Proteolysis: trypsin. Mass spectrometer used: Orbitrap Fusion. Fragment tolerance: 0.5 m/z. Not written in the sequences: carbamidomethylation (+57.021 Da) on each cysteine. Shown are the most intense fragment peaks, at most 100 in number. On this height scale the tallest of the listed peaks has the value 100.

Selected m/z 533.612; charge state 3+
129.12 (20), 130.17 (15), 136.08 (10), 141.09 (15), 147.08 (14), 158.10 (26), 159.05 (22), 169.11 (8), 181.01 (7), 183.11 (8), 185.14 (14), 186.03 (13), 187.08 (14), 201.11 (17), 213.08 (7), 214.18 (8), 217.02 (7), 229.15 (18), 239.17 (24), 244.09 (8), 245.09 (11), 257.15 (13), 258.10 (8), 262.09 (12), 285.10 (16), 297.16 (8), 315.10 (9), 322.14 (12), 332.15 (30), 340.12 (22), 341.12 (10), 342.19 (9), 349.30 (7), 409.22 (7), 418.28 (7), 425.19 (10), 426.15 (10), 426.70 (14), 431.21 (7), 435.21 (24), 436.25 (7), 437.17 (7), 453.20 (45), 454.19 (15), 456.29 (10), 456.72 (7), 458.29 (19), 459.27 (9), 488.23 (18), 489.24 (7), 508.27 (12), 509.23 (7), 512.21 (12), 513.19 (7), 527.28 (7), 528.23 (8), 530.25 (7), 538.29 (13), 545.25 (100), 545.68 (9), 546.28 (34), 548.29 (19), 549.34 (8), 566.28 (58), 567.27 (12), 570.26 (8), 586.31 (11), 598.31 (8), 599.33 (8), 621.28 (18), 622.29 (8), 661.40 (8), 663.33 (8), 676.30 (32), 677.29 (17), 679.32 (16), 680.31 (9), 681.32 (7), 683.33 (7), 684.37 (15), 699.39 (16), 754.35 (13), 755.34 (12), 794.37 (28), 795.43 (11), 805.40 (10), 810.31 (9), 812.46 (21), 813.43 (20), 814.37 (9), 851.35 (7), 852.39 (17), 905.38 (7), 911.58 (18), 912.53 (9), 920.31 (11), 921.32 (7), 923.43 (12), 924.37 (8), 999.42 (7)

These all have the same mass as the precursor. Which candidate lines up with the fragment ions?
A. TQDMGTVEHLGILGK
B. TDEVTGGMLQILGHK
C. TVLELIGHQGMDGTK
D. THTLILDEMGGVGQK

Answer: D

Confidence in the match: very high
Peak identities: {"147.08": "y_1", "239.17": "b_2", "257.15": "y_2-H2O", "315.10": "y_3-NH3", "322.14": "b_3-H2O", "332.15": "y_3", "340.12": "b_3", "425.19": "a_4", "431.21": "y_4", "435.21": "b_4-H2O", "436.25": "b_4-H2O M+1", "453.20": "b_4", "454.19": "b_4 M+1", "488.23": "y_5", "489.24": "y_5 M+1", "527.28": "y_6-H2O", "538.29": "a_5", "545.25": "y_6", "548.29": "b_5-H2O", "549.34": "b_5-H2O M+1", "566.28": "b_5", "567.27": "b_5 M+1", "661.40": "b_6-H2O", "663.33": "b_13^2", "676.30": "y_7", "677.29": "y_7 M+1", "679.32": "b_6", "680.31": "b_6 M+1", "794.37": "b_7", "795.43": "b_7 M+1", "805.40": "y_8", "920.31": "y_9", "921.32": "y_9 M+1", "923.43": "b_8", "924.37": "b_8 M+1"}